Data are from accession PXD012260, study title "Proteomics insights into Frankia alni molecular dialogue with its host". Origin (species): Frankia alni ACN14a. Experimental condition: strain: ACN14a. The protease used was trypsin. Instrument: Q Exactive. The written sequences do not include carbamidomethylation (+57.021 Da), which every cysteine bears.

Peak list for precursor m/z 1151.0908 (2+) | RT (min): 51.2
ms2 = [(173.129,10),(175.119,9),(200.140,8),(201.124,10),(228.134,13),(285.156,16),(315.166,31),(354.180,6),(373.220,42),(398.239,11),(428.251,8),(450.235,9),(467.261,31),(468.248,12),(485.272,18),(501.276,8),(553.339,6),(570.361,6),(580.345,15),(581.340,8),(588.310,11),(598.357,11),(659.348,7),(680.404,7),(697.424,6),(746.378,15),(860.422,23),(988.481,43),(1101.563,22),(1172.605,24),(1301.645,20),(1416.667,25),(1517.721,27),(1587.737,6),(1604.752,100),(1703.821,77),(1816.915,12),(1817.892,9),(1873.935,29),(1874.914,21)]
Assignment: SINLGIVSTDEAIQNSASQPTR
Chance of being right: 99%
Molecular formula: C95H161N29O37
Theoretical neutral mass: 2300.1608 Da
Precursor mass error: +2.7 ppm
Matched intensity: 92%
Bonds covered: 19 of 21
From protein: Uncharacterized protein (FRAAL4357, Q0RHM7)
Species: Frankia alni
Residues whose order the peaks leave open: S1-I2, P20-T21
Annotation:
173.129 a2+
175.119 y1+
200.140 int. IN-CO
201.124 b2+
228.134 int. IN
285.156 int. NLG
315.166 b3+
373.220 y3+
398.239 int. INLG
428.251 b4+
467.261 b5-H2O+
468.248 b5-NH3+
485.272 b5+
501.276 y4+
570.361 a6+
580.345 b6-H2O+
588.310 y5+
598.357 b6+
659.348 y6+
680.404 b7-NH3+
697.424 b7+
746.378 y7+
860.422 y8+
988.481 y9+
1101.563 y10+
1172.605 y11+
1301.645 y12+
1416.667 y13+
1517.721 y14+
1587.737 y15-NH3+
1604.752 y15+
1703.821 y16+
1816.915 y17+
1873.935 y18+